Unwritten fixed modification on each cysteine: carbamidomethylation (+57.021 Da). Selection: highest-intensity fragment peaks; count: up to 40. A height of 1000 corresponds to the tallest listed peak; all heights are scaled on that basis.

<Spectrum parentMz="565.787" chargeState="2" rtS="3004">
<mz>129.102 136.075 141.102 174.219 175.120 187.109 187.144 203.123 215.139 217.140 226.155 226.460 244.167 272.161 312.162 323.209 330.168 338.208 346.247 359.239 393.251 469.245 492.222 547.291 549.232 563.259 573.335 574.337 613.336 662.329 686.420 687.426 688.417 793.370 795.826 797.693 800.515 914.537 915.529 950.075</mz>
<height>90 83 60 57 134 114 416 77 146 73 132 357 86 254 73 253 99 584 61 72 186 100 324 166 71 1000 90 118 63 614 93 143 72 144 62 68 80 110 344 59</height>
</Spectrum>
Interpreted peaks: 175.120 = y1, 338.208 = b3, 469.245 = b4, 492.222 = y4, 563.259 = y5, 662.329 = y6, 793.370 = y7
Candidate: [Gln->pyro-Glu]-QLLMVAGMER (0.99)
Modified residues: cyclisation to pyroglutamate on the N-terminus
Elemental formula: C48H83N13O14S2
Theoretical neutral mass: 1129.5624 Da
Backbone bonds with an ion: 5 of 9
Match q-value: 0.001
Measured neutral mass: 1129.559 Da
Order not shown by the fragments: Q1-L3, G7-E9

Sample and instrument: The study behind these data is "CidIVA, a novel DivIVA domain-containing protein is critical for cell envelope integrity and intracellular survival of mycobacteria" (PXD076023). FLAG immunoprecipitation from cell lysates; reduction with TCEP, alkylation with iodoacetamide, trypsin digestion 16 h at 37 °C, C18 cleanup; LC-MS/MS on Orbitrap, Proteome Discoverer results. Digestion enzyme: trypsin. Acquisition details: instrument orbitrap, fragmentation HCD.